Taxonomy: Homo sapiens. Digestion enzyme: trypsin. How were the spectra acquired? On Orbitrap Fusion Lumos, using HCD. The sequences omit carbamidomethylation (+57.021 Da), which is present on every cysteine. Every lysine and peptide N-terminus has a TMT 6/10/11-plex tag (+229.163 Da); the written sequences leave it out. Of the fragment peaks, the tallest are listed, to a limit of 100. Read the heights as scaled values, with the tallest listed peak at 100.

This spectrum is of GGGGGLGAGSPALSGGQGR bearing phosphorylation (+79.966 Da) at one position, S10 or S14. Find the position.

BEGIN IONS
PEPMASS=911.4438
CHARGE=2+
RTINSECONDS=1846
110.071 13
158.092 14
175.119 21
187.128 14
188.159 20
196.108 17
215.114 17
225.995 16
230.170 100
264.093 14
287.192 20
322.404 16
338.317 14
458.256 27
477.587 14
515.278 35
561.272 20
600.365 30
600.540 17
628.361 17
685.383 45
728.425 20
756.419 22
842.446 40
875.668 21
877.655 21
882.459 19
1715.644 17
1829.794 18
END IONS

The observation of y6 at 561.272 and y9 at 842.446 is consistent with S10 and inconsistent with S14. Localized to S10: GGGGGLGAGS(ph)PALSGGQGR.

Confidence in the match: secure, 99%
Ions assigned: y1 175.119, y6 561.272, y9 842.446, b1 287.192, b4 458.256, b5 515.278, b6 628.361, b7 685.383, b8 756.419, y1-17 158.092, y2-17 215.114, b10-98 882.459, a6 600.365, a8 728.425, whole tag 230.170